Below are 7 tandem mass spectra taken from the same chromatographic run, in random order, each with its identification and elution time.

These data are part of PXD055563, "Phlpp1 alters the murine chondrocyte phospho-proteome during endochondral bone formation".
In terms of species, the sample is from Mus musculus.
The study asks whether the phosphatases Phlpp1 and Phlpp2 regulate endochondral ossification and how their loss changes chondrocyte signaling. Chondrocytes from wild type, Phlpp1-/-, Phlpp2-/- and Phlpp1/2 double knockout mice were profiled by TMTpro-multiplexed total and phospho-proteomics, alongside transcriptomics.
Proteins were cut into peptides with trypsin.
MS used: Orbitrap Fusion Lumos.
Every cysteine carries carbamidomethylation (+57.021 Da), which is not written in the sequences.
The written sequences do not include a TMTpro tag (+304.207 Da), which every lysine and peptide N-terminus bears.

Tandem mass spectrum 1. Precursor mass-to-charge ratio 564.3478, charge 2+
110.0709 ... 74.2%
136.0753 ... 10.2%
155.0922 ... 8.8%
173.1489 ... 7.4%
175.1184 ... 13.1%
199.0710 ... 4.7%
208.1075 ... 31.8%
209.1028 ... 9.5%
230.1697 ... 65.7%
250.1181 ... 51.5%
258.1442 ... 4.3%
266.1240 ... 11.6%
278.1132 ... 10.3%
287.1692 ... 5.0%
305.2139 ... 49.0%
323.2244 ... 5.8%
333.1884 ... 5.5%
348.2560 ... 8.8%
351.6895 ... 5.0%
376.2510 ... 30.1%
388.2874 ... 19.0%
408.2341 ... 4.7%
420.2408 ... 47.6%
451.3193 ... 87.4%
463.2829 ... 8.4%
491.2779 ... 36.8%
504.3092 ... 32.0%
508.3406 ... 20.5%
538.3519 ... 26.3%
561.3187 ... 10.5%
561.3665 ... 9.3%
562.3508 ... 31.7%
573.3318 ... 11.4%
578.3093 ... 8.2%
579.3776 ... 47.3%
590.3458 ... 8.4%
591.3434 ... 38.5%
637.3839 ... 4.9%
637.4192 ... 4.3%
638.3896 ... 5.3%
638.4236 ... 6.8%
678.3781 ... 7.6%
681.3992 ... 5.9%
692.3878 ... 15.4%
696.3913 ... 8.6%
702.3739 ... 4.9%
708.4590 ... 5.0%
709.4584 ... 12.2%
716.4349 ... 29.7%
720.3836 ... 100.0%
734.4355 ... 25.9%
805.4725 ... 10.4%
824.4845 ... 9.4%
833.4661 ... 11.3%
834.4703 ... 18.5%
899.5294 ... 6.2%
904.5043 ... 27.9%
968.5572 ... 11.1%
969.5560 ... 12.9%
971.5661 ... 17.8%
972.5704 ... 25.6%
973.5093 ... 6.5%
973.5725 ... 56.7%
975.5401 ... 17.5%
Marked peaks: {"175.12": "y1", "538.35": "y4", "637.42": "y5", "708.46": "y6", "420.24": "b1", "491.28": "b2", "590.35": "b3", "408.23": "y3-NH3", "463.28": "a2", "562.35": "a3", "110.07": "H immonium", "305.21": "tag ion"}
What it could be:
1) DAVIIHR - highly likely
Probably co-isolated: AQSELAAHQK/3 at m/z 564.33, with y1 451.32, b2 504.31, y2 579.38, b3 591.34, y3 716.43, b4 720.38, b5 833.47, b6 904.50, b7 975.54
Recorded at 41.3 min

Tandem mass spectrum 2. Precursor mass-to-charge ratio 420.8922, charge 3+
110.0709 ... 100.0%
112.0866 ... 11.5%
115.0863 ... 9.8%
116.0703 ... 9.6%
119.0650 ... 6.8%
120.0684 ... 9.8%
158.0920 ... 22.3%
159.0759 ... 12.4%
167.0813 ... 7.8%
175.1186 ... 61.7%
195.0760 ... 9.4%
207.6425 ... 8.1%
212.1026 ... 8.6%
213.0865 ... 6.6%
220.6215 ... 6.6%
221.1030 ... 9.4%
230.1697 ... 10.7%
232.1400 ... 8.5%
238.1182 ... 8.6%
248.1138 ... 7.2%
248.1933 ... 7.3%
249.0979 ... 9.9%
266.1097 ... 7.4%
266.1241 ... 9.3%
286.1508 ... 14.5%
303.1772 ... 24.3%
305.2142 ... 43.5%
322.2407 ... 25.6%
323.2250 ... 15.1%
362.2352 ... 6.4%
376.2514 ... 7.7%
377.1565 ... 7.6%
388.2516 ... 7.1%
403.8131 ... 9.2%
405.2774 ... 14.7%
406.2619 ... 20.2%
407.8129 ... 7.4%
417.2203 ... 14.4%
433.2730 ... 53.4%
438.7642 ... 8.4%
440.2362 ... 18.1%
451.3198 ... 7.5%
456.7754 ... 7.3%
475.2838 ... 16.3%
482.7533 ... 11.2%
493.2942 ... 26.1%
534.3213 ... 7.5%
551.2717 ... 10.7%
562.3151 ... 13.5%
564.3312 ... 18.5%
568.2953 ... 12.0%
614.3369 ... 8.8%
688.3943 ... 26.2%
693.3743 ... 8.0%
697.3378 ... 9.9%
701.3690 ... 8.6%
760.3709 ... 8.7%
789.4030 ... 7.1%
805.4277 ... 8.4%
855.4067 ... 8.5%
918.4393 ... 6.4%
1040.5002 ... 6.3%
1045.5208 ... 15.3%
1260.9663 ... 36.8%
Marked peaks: {"175.12": "y1", "303.18": "y2", "440.24": "y3", "220.62": "y3++", "568.30": "y4", "697.34": "y5", "855.41": "y7", "406.26": "b1", "493.29": "b2", "564.33": "b3", "693.37": "b4", "158.09": "y1-NH3", "286.15": "y2-NH3", "551.27": "y4-NH3", "475.28": "b2-H2O", "110.07": "H immonium", "112.09": "R-NH3 immonium", "305.21": "tag ion"}
What it could be:
1) TSAEQHQR - almost certain
Recorded at 11.5 min

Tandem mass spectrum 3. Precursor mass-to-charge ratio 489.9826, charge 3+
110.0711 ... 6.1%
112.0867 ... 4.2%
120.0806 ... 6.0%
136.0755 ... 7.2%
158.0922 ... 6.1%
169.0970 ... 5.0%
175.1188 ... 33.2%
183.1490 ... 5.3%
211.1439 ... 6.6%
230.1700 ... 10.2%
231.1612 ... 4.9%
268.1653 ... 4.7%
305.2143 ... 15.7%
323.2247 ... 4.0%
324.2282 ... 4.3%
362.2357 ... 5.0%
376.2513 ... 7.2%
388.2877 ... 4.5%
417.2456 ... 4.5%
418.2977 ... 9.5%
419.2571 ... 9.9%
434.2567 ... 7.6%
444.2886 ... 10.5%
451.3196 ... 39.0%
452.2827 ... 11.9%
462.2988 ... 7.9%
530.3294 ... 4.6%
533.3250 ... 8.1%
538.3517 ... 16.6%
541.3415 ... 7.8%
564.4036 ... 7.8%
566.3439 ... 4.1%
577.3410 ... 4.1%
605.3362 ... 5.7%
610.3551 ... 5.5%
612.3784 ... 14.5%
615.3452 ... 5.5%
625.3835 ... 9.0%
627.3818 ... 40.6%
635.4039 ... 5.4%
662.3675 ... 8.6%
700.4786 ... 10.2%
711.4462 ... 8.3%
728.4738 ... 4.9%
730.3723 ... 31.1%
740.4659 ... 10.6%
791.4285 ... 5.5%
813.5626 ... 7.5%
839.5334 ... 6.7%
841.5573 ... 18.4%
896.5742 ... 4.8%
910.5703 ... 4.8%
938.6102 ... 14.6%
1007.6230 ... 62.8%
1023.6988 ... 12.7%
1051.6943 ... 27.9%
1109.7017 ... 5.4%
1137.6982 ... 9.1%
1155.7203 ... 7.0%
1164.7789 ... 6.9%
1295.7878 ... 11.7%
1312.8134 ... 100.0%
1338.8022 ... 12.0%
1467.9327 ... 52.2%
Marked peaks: {"175.12": "y1", "417.25": "y3", "530.33": "y4", "627.38": "y5", "740.47": "y6", "839.53": "y7", "910.57": "y8", "1007.62": "y9", "231.16": "b1++", "728.47": "b4", "841.56": "b5", "938.61": "b6", "1051.69": "b7", "1164.78": "b8", "158.09": "y1-NH3", "610.36": "y5-NH3", "541.34": "b2-NH3", "612.38": "b3-NH3", "711.45": "b4-NH3", "700.48": "a4", "813.56": "a5", "1023.70": "a7", "1467.93": "precursor", "268.17": "internal-PAV", "324.23": "internal-LPL", "112.09": "R-NH3 immonium", "305.21": "tag ion"}
What it could be:
1) RPAVLPLLER - almost certain
Recorded at 81.9 min

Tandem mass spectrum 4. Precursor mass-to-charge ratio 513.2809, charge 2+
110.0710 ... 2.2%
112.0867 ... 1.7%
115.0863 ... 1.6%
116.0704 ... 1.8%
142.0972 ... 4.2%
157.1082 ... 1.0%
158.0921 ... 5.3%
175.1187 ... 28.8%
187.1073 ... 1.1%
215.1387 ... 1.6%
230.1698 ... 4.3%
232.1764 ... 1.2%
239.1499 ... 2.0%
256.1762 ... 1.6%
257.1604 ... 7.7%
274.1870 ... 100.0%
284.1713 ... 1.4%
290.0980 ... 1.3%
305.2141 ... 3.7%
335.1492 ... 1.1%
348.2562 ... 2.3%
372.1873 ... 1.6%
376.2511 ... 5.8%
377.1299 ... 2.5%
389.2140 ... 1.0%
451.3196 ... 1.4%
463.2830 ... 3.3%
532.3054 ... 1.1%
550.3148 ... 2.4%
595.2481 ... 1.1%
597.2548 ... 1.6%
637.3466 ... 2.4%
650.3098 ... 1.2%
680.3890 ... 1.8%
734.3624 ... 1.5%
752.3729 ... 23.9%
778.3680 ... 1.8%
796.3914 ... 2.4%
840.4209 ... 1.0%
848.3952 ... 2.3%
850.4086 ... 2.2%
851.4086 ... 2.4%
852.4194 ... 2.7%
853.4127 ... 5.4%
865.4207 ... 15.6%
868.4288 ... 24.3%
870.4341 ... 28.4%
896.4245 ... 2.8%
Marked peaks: {"175.12": "y1", "274.19": "y2", "389.21": "y3", "650.31": "y6", "376.25": "b1", "463.28": "b2", "550.31": "b3", "637.35": "b4", "752.37": "b5", "157.11": "y1-H2O", "158.09": "y1-NH3", "256.18": "y2-H2O", "257.16": "y2-NH3", "372.19": "y3-NH3", "532.31": "b3-H2O", "734.36": "b5-H2O", "348.26": "a1", "290.10": "internal-SSD", "377.13": "internal-SSSD", "112.09": "R-NH3 immonium", "305.21": "tag ion"}
What it could be:
1) ASSSDVR - almost certain
Recorded at 21.2 min

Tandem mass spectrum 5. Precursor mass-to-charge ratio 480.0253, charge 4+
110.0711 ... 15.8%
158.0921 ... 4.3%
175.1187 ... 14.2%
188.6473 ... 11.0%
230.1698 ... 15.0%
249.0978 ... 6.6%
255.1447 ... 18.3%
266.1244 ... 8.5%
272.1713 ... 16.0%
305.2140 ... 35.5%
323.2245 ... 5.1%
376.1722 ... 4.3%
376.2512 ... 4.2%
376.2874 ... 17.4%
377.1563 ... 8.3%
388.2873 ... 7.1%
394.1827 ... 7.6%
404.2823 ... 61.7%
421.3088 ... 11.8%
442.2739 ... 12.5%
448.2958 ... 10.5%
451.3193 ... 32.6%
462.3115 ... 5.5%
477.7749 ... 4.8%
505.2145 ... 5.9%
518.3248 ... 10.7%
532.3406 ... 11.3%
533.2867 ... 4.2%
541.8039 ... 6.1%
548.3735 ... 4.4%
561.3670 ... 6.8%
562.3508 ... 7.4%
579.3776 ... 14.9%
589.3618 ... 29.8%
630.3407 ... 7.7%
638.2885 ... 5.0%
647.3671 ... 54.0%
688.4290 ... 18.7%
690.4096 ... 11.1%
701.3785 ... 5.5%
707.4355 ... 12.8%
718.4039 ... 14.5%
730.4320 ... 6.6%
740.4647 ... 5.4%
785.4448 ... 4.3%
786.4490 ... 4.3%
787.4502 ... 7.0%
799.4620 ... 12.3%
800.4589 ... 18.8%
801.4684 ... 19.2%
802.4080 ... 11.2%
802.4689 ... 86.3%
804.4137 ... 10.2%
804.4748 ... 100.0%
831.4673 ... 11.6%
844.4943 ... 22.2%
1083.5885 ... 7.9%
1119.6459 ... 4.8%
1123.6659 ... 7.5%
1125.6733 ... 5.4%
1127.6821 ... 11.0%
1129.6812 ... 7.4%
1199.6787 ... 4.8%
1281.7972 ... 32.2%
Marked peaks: {"451.32": "y1", "579.38": "y2", "707.44": "y3", "844.49": "y4", "1199.68": "y7", "404.28": "b1", "532.34": "b2", "647.37": "b3", "718.40": "b4", "561.37": "y2-H2O", "562.35": "y2-NH3", "690.41": "y3-NH3", "1083.59": "y6-NH3", "630.34": "b3-NH3", "701.38": "b4-NH3", "799.46": "b5-H2O", "376.29": "a1", "394.18": "internal-QQH", "110.07": "H immonium", "305.21": "tag ion"}
What it could be:
1) VQDAVQQHQQK - almost certain
Recorded at 42.5 min

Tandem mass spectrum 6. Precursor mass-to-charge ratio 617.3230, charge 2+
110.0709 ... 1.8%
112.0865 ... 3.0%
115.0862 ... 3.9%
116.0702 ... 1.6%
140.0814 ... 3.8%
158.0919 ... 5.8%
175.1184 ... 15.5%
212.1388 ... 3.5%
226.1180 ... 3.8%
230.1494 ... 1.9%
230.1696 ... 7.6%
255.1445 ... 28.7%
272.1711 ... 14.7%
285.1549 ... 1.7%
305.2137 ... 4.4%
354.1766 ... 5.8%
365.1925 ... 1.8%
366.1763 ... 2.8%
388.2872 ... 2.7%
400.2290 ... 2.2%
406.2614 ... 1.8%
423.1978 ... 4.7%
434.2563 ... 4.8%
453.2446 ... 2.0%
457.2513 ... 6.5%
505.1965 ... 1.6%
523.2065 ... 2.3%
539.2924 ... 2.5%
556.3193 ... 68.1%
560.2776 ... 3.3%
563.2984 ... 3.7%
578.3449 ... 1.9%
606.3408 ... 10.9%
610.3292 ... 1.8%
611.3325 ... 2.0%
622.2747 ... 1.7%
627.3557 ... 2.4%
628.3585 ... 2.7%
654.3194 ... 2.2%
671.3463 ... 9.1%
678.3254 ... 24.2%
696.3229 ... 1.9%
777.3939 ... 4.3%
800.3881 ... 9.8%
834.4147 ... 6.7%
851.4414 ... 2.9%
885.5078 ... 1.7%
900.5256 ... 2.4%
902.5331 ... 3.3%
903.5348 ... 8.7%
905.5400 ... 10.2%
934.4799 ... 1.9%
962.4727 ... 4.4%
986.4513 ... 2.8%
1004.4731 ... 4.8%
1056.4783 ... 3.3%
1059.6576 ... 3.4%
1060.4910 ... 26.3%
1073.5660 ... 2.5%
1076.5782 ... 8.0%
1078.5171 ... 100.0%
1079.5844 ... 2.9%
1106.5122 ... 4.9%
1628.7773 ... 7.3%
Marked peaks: {"175.12": "y1", "272.17": "y2", "400.23": "y3", "457.25": "y4", "556.32": "y5", "671.35": "y6", "800.39": "y7", "434.26": "b1", "563.30": "b2", "678.33": "b3", "777.39": "b4", "834.41": "b5", "962.47": "b6", "158.09": "y1-NH3", "255.14": "y2-NH3", "539.29": "y5-NH3", "654.32": "y6-NH3", "406.26": "a1", "934.48": "a6", "226.12": "internal-QP", "285.15": "internal-VGQ", "112.09": "R-NH3 immonium", "305.21": "tag ion"}
What it could be:
1) EEDVGQPR - almost certain
Recorded at 31.3 min

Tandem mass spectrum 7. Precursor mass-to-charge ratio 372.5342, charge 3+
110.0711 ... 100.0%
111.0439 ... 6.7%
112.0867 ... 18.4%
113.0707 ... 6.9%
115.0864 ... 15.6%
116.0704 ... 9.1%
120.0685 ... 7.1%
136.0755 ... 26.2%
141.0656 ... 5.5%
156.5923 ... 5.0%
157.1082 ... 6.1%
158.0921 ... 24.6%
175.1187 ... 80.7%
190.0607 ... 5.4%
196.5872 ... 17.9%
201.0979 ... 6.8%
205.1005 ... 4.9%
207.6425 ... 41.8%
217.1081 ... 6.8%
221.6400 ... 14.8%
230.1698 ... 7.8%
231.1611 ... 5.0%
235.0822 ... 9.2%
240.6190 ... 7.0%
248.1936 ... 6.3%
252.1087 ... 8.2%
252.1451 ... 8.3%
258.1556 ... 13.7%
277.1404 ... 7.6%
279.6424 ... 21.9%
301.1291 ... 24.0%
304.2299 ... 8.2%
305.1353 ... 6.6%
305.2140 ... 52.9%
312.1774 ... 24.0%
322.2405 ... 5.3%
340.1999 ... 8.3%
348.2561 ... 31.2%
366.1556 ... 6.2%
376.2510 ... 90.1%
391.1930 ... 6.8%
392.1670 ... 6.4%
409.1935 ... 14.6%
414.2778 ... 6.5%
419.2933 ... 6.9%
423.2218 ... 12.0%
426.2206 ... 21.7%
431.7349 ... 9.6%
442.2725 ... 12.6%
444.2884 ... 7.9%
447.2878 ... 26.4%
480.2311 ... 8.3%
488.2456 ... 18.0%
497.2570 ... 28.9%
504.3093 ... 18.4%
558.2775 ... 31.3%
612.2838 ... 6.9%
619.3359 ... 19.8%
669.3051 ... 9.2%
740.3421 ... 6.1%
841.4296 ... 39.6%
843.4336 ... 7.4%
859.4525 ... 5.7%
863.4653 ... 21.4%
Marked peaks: {"175.12": "y1", "312.18": "y2", "156.59": "y2++", "426.22": "y3", "497.26": "y4", "612.28": "y5", "669.31": "y6", "740.34": "y7", "376.25": "b1", "447.29": "b2", "504.31": "b3", "619.34": "b4", "157.11": "y1-H2O", "158.09": "y1-NH3", "409.19": "y3-NH3", "205.10": "y3-NH3++", "480.23": "y4-NH3", "240.62": "y4-NH3++", "348.26": "a1", "419.29": "a2", "252.11": "internal-NH", "110.07": "H immonium", "112.09": "R-NH3 immonium", "305.21": "tag ion"}
What it could be:
1) AAGDANHR - almost certain
Recorded at 12.4 min